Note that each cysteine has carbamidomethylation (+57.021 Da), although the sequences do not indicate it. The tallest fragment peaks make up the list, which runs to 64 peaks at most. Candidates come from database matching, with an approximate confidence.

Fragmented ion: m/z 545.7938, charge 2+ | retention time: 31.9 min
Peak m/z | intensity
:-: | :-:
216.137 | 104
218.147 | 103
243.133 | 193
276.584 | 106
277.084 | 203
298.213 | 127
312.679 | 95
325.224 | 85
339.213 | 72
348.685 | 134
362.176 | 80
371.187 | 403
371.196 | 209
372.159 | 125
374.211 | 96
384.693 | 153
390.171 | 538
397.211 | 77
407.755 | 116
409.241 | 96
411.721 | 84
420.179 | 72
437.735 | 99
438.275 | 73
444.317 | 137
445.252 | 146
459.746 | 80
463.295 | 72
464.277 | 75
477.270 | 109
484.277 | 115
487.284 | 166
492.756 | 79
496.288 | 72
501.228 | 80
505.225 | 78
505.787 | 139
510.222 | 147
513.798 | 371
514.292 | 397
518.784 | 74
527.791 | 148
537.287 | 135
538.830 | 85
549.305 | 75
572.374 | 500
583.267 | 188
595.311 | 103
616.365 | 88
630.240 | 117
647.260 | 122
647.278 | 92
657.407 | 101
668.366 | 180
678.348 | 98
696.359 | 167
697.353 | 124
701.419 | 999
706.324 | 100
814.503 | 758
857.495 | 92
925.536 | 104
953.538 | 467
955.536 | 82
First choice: M[+15.9949]EIEQILAK
Confidence: 0.99
Modifications: oxidation on M1 | Calculated mass: 1089.5740 Da | Precursor mass error: -0.9 ppm | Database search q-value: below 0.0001 | Source protein: Thioredoxin reductase (CCNA_03013, A0A0H3CAI8) | Neutral mass: 1089.573 Da
Ions assigned:
ion	m/z
y(6)	701.419
y(7)	814.503
b(3)	390.171
y(5)	572.374
precursor-CH4SO^2+	513.798
b(2)	277.084
b(6)-CH4SO	696.359
y(4)	444.317
precursor-NH3^2+	537.287
internal-ILA	298.213
b(3)-H2O	372.159
b(5)-NH3	630.240
y(7)^2+	407.755
internal-IEQI	484.277
y(8)-H2O	925.536
y(2)	218.147
b(5)	647.278
a(3)	362.176

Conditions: Sample species: Caulobacter vibrioides NA1000. Recorded for this sample: strain: NA1000; material: whole cells. Digestion: trypsin. The instrument used was timsTOF Pro.